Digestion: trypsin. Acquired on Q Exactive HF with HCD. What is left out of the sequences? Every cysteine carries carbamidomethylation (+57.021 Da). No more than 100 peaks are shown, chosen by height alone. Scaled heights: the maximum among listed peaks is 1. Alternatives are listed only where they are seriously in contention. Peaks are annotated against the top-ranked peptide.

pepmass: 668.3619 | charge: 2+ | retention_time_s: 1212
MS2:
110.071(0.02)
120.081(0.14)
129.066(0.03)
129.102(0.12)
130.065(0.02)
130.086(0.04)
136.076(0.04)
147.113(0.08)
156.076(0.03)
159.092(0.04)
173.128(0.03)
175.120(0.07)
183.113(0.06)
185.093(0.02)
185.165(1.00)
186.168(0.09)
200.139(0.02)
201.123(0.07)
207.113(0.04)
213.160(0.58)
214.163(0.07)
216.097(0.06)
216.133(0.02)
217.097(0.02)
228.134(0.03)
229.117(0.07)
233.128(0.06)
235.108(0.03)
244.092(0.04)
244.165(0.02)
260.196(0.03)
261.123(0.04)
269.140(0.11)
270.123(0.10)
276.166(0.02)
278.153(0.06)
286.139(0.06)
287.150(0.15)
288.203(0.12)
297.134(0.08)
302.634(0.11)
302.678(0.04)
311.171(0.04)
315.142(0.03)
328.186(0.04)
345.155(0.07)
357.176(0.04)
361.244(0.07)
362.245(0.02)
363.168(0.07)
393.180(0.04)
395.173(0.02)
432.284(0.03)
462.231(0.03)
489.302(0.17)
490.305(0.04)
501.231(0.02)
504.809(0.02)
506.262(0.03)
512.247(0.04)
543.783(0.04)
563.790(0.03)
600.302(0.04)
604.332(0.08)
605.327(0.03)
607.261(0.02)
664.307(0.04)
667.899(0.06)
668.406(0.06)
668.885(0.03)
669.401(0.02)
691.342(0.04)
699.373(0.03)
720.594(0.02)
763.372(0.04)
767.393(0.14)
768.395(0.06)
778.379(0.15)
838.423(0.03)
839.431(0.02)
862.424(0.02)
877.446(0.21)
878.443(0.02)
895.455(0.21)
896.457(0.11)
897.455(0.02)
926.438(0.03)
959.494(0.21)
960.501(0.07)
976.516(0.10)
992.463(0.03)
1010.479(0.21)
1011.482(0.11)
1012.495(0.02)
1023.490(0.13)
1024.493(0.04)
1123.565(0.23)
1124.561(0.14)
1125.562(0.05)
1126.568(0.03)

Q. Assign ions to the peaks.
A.
147.113	y1
260.196	y2
361.244	y3
432.284	y4
489.302	y5
604.332	y6
767.393	y7
838.423	y8
895.455	y9
1010.479	y10
1123.565	y11
213.160	b2
129.102	y1-H2O
130.086	y1-NH3
877.446	y9-H2O
992.463	y10-H2O
185.165	a2
129.066	internal GA
201.123	internal LD-CO
207.113	internal AY-CO
229.117	internal LD
235.108	internal AY
244.092	internal DGA
286.139	internal LDG
328.186	internal VLD
357.176	internal LDGA
136.076	Y immonium
186.168	a2 isotope
214.163	b2 isotope
362.245	y3 isotope
490.305	y5 isotope
768.395	y7 isotope
839.431	y8 isotope
878.443	y9-H2O isotope
896.457	y9 isotope
897.455	y9 2nd isotope
1011.482	y10 isotope
1124.561	y11 isotope
1125.562	y11 2nd isotope
1126.568	y11 3rd isotope

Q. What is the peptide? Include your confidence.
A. LVLDGAYDGATLK (firm)

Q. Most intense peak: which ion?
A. m/z 185.165 corresponds to a2, i.e. the first 2 residues (LV), charge 1+, minus CO.

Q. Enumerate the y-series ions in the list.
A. y1, y2, y3, y4, y5, y6, y7, y8, y9, y10 and y11.

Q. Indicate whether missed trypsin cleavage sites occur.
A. Count: 0.

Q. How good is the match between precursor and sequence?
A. We calculate m/z 668.3614, so the error is +0.8 ppm.